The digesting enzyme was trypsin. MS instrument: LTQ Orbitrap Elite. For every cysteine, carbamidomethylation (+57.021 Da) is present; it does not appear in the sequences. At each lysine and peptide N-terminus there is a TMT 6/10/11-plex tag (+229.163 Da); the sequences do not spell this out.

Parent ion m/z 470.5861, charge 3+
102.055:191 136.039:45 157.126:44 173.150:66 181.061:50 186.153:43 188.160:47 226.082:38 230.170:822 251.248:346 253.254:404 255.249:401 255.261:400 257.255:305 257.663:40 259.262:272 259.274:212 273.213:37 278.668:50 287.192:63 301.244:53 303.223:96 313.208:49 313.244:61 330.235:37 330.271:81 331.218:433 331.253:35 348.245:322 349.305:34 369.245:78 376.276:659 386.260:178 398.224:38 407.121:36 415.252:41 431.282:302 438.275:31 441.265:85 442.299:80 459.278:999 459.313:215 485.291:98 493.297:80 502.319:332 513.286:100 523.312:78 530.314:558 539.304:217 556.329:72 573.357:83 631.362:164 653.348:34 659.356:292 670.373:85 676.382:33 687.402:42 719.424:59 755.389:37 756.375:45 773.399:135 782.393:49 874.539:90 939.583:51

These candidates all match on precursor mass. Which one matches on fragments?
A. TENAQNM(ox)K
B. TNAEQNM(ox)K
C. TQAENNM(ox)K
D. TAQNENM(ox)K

TQAENNM(ox)K, candidate C.

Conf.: 99%
Ion assignments:
* 376.276 = y(1)
* 523.312 = y(2)
* 331.218 = b(1)
* 459.278 = b(2)
* 530.314 = b(3)
* 659.356 = b(4)
* 773.399 = b(5)
* 459.313 = y(2)-CH4SO
* 573.357 = y(3)-CH4SO
* 687.402 = y(4)-CH4SO
* 441.265 = b(2)-H2O
* 513.286 = b(3)-NH3
* 755.389 = b(5)-H2O
* 756.375 = b(5)-NH3
* 303.223 = a(1)
* 431.282 = a(2)
* 502.319 = a(3)
* 631.362 = a(4)
* 102.055 = imm. E
* 230.170 = intact tag